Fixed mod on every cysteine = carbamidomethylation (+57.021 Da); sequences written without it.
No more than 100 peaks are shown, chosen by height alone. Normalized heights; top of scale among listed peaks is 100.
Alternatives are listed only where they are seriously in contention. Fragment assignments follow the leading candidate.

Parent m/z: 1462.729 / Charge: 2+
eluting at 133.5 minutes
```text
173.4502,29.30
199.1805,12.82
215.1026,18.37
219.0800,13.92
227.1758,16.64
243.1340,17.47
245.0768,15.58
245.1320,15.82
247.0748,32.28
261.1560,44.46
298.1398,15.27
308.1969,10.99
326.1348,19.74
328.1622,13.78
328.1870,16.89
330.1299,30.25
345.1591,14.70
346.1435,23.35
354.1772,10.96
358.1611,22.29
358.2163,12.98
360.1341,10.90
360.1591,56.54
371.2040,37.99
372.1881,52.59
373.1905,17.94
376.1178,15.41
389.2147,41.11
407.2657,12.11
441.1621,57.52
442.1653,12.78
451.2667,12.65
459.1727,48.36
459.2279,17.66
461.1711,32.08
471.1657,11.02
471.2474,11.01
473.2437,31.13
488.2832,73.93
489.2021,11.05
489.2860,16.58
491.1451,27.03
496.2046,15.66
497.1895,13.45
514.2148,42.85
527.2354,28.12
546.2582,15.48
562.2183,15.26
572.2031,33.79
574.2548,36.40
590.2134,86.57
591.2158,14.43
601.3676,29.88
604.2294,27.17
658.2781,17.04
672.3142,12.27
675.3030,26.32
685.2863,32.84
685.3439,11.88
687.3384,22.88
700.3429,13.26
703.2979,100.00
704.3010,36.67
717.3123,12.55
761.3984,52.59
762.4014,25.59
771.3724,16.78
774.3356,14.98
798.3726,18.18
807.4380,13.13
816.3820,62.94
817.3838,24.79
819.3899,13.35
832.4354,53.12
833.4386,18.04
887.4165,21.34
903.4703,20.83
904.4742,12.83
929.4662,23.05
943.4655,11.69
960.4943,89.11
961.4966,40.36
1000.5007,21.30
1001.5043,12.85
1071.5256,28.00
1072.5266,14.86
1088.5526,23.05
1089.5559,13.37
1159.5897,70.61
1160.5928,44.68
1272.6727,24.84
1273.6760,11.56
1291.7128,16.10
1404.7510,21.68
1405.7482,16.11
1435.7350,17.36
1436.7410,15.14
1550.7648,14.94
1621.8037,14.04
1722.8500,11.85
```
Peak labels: 261.1560 y_2, 389.2147 y_3, 488.2832 y_4, 601.3676 y_5, 761.3984 y_6, 832.4354 y_7, 903.4703 y_8, 960.4943 y_9, 1088.5526 y_10, 1159.5897 y_11, 1272.6727 y_12, 1435.7350 y_13, 1550.7648 y_14, 1621.8037 y_15, 1722.8500 y_16, 245.0768 b_2, 459.1727 b_4, 590.2134 b_5, 703.2979 b_6, 816.3820 b_7, 929.4662 b_8, 1000.5007 b_9, 371.2040 y_3-H2O, 372.1881 y_3-NH3, 943.4655 y_9-NH3, 1071.5256 y_10-NH3, 326.1348 b_3-H2O, 441.1621 b_4-H2O, 572.2031 b_5-H2O, 685.2863 b_6-H2O, 798.3726 b_7-H2O, 562.2183 a_5, 675.3030 a_6, 199.1805 II-CO internal, 215.1026 DV internal, 219.0800 DM-CO internal, 227.1758 II internal, 245.1320 MI internal, 247.0748 DM internal, 328.1622 AQGA internal, 330.1299 DVD internal, 345.1591 ACI internal, 346.1435 VDM internal, 358.2163 MII internal, 360.1341 GAAC internal, 360.1591 DMI internal, 373.1905 CIV internal, 459.2279 VDMI internal, 461.1711 DVDM internal, 473.2437 DMII internal, 442.1653 b_4-H2O 13C, 489.2860 y_4 13C, 591.2158 b_5 13C, 704.3010 b_6 13C, 762.4014 y_6 13C, 817.3838 b_7 13C, 833.4386 y_7 13C, 904.4742 y_8 13C, 961.4966 y_9 13C, 1001.5043 b_9 13C, 1072.5266 y_10-NH3 13C, 1089.5559 y_10 13C, 1160.5928 y_11 13C, 1273.6760 y_12 13C, 1436.7410 y_13 13C
Proposed peptide: EDVDMIILATTTADYIAQGAACIVQNK (0.99)
Chemical formula: C125H206N32O44S2
Calculated mass: 2923.4307 Da
Matched intensity: 76%
Backbone bonds with an ion: 22 of 26
Source protein: Beta-ketoacyl-[acyl-carrier-protein] synthase III (fabH, Q8RGX7)
Residues: 72-98
Observed mass: 2923.443 Da
Stretches of unproven order: E1-D2, V3-D4, N26-K27

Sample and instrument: This one is from Fusobacterium nucleatum subsp. nucleatum ATCC 23726. Recorded for this sample: strain: ATCC 23726; material: cells; genome: NZ_CP028109.1. Proteins were proteolysed with trypsin. Acquisition: HCD on Orbitrap Fusion.